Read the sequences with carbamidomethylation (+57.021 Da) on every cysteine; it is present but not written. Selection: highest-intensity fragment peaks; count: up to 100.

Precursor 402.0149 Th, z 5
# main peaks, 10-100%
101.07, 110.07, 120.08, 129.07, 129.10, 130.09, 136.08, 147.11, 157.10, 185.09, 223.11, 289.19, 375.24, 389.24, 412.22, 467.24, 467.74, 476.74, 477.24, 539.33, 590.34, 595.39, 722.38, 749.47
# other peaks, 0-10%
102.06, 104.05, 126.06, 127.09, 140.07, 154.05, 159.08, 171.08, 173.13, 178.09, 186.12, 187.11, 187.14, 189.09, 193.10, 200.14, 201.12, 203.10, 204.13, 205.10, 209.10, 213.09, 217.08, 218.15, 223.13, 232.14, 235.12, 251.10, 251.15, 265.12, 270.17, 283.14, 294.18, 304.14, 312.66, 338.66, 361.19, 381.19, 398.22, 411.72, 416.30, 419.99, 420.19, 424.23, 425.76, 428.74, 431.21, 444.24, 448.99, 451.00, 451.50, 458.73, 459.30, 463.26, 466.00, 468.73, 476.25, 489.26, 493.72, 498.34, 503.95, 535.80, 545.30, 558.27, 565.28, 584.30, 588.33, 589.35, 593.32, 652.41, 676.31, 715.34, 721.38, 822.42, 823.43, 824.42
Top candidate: GASPHATAKN[Deamidated]GYTPLHIAAK [0.95]
Modified residues: deamidation on N10
Precursor error: -0.0 ppm
Share of listed intensity explained: 37%
Bond coverage: 10 of 19
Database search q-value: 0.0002
Protein match: Ankyrin-2 (ANK2, Q01484)
Species: Homo sapiens
Residues the ladder does not order: G1-A2, S3-K9, G11-Y12, H16-I17
Peaks accounted for: 101.07 a2; 110.07 immonium H; 129.07 b2; 129.10 y1-H2O; 130.09 y1-NH3; 136.08 immonium Y; 147.11 y1; 200.14 y2-H2O; 201.12 y2-NH3; 218.15 y2; 270.17 y5^2; 289.19 y3; 375.24 y7^2; 381.19 internal HATA; 425.76 y8^2; 468.73 b10^2; 535.80 y10^2; 539.33 y5; 584.30 y11-H2O^2; 593.32 y11^2; 652.41 y6; 749.47 y7

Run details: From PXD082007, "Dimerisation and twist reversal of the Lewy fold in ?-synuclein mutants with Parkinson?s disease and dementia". The material is from Homo sapiens. Sample conditions: material: brain; extract: sarkosyl-insoluble fraction; method: label-free LC-MS/MS, Q Exactive Plus. Digest: trypsin. These are HCD spectra.